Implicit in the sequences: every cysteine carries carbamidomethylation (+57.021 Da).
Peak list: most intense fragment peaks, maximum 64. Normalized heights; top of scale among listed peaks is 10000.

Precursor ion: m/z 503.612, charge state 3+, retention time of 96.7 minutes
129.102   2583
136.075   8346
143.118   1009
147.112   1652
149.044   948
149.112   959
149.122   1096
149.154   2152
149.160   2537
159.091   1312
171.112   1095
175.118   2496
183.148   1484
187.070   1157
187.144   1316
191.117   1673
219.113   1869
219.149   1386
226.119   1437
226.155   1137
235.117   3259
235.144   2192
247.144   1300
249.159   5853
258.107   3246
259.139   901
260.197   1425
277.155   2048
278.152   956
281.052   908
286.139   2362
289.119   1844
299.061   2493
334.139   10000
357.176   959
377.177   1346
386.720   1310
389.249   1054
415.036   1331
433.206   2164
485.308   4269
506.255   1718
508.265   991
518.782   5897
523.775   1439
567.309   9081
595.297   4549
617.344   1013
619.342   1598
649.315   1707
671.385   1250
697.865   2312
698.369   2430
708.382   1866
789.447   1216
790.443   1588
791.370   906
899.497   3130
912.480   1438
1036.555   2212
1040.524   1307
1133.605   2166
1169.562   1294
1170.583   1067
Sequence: LYVPHS(+27.99)LWPQIK
Match probability: 90%
Source protein: Delta-1-pyrroline-5-carboxylate dehydrogenase, mitochondrial (ALDH4A1, P30038); Organism: Homo sapiens; Measured neutral mass: 1507.814 Da
Peak labels: 567.309 y9²⁺ | 136.075 imm(Y) | 518.782 y8²⁺ | 249.159 a2 | 485.308 y4 | 899.497 y7 | 129.102 y1-H2O | 698.369 y11²⁺ | 1036.555 y8 | 1133.605 y9 | 277.155 b2 | 147.112 y1 | 260.197 y2 | 159.091 imm(W) | 671.385 y5

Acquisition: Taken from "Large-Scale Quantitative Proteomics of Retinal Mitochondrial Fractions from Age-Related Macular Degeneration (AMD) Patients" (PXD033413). The sample was sourced from Homo sapiens. Experimental condition: material: retinal pigment epithelium, organelle-enriched fraction; clinical group: early AMD (Minnesota Grading System stage 2). The proteins underwent trypsin digestion. Mass spectrometer: Orbitrap Fusion Lumos.